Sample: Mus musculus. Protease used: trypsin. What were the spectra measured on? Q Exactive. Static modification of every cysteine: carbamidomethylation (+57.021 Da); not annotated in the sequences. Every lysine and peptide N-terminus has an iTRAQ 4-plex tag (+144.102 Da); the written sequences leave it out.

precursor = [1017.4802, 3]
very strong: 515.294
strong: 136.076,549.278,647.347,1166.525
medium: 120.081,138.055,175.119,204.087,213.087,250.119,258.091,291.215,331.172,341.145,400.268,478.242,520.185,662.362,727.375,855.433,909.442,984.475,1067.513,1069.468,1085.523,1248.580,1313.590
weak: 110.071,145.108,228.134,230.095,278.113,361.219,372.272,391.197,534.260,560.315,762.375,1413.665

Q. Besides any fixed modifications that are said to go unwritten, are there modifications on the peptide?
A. None to report.

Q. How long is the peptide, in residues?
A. The peptide has 25 residues.

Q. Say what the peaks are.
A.
120.081: Imm-F
136.076: Imm-Y
145.108: intact tag
175.119: y1
213.087: internal DP
228.134: internal IN
230.095: internal PC-CO
250.119: internal NY-CO
258.091: internal PC
278.113: internal NY
341.145: internal PDQ
361.219: y3
372.272: a3
391.197: internal YIN
400.268: b3
515.294: b4
520.185: internal PCFD
560.315: y5
647.347: y6
727.375: b6
762.375: y7
855.433: b7
909.442: y8
984.475: b8
1067.513: b9-H2O
1069.468: y9
1085.523: b9
1166.525: y10
1248.580: b10
1313.590: y11

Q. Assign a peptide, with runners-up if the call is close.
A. VGVDPDQETYINYVFPCFDSAQSVR
Certainty: 0.99

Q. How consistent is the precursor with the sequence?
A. m/z calculated: 1017.4823. Resulting error: -2.0 ppm.

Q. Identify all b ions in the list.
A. b3, b4, b6, b7, b8, b9 and b10.

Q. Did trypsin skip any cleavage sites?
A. Missed cleavages: none.